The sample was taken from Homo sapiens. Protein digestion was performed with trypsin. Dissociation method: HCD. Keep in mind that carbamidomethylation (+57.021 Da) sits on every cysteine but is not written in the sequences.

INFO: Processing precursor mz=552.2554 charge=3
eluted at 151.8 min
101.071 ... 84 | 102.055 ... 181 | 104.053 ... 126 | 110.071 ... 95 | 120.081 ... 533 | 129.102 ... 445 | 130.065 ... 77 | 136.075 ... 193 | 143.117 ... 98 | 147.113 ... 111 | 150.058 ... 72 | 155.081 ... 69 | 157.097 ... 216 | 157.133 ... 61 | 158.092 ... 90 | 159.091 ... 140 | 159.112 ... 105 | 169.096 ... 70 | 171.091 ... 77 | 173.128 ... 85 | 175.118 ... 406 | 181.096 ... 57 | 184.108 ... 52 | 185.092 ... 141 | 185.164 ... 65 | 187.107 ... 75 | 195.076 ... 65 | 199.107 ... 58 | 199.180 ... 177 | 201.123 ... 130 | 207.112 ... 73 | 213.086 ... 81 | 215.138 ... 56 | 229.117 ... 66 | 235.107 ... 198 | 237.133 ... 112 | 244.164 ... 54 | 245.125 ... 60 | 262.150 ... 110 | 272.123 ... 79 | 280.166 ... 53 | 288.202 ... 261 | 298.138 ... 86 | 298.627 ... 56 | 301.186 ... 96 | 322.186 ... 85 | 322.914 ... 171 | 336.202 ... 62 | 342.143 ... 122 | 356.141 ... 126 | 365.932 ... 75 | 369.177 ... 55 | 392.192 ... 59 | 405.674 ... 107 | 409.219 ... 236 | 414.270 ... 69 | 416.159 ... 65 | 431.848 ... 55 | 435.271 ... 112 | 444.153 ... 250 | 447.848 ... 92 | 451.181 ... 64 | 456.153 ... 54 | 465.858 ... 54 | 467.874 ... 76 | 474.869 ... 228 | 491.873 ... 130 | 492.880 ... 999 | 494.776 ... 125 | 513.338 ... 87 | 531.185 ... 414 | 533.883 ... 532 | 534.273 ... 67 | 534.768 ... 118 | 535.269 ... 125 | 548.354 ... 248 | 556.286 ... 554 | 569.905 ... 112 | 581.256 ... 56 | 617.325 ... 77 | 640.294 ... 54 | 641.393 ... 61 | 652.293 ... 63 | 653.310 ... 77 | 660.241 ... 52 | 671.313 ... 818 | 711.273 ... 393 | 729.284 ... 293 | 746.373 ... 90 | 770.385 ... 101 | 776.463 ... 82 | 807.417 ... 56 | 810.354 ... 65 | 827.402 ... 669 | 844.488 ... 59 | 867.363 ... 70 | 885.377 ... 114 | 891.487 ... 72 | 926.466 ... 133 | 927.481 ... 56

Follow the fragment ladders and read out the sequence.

Given a precursor m/z of 552.2554 and a charge of 3+, the neutral mass equals 1653.744 Da.

y series | from C-terminus | start H2O + H+ (19.018):
y1 175.118: +156.100 = R
y2 262.150: +87.032 = S
y3 409.219: +147.069 = F
y4 556.286: +147.067 = F
y5 671.313: +115.027 = D
y6 770.385: +99.072 = V
y7 827.402: +57.017 = G
y8 926.466: +99.064 = V
Delta (MH+ - last y): 728.29 = unidentified residues

Start at 1.007 (a proton) and follow the b series from the N-terminus:
b2 185.092: +184.085 = a gap that may be P + S (this step gives no order)
b4 416.159: +231.067 = a gap that may be A + C(+57.02) (this step gives no order)
b5 531.185: +115.026 = D
b7 729.284: +198.099 = a gap that may be P + T (this step gives no order)
b(n) 885.377: +156.093 = a gap that may be R, or G + V (this step gives no order)

So far the sequence reads <184.085><231.067>D<198.099>VGVDFFSR, with masses in place of the unread parts.

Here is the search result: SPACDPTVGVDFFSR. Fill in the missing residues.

The gap of 184.085 is SP, calculated 184.085.
The gap of 231.067 is AC(cam), calculated 231.068.
The gap of 198.099 is PT, calculated 198.100.
The peptide's calculated mass is 1653.746 Da.

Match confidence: 99%
Fragment annotation:
- 175.118: y1
- 262.150: y2
- 409.219: y3
- 556.286: y4
- 671.313: y5
- 770.385: y6
- 827.402: y7
- 926.466: y8
- 185.092: b2
- 416.159: b4
- 531.185: b5
- 729.284: b7
- 885.377: b9
- 158.092: y1-NH3
- 245.125: y2-NH3
- 392.192: y3-NH3
- 711.273: b7-H2O
- 867.363: b9-H2O
- 157.097: a2
- 272.123: internal-GVD
- 444.153: internal-PACD
- 120.081: F immonium